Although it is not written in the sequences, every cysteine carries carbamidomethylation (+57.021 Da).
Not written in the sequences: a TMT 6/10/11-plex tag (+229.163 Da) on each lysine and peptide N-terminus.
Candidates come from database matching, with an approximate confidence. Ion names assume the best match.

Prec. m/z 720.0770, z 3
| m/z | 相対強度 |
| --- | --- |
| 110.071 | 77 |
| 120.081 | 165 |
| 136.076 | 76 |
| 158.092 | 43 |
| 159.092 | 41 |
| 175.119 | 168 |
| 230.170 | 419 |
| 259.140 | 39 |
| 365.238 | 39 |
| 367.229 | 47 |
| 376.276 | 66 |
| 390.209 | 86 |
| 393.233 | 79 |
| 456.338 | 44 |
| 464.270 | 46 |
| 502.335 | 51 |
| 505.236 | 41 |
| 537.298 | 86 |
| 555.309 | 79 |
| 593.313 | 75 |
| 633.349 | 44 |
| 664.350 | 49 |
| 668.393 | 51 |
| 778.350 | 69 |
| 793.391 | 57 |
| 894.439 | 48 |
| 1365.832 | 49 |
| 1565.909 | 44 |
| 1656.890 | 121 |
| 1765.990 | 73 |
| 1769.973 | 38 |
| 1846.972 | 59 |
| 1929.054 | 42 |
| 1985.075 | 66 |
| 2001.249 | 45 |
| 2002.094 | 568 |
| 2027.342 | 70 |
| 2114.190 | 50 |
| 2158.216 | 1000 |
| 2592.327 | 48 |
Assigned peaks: 136.08 -> immonium Y | 158.09 -> y1-NH3 | 175.12 -> y1 | 230.17 -> cleaved tag | 259.14 -> y2-NH3 | 365.24 -> a1 | 393.23 -> b1 | 464.27 -> b2 | 502.34 -> y4 | 593.31 -> b3 | 664.35 -> b4 | 793.39 -> b5 | 894.44 -> b6 | 1365.83 -> y9 | 1565.91 -> y11 | 1656.89 -> b10 | 1765.99 -> y13 | 1769.97 -> b11 | 2158.22 -> p
Sequence: YAEAETLYKEILTR (99%)
Mods: only the fixed ones
Calculated mass: 2157.2087 Da
Mass error: +0.2 ppm
Cleavages seen: 9 of 13
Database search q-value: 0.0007
Protein match: Kinesin light chain 4 (KLC4, Q9NSK0)
Protein positions: 395-408
Organism: Homo sapiens
Precursor neutral mass: 2157.209 Da

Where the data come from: Species of origin: Homo sapiens. Recorded for this sample: material: esophageal biopsy; multiplexed: Barrett's esophagus, paired adjacent normal and non-Barrett's control biopsies. The proteins underwent trypsin digestion. Note that the instrument was Q Exactive HF-X. Fragments with a clear isotope pattern were recalculated as singly charged ions.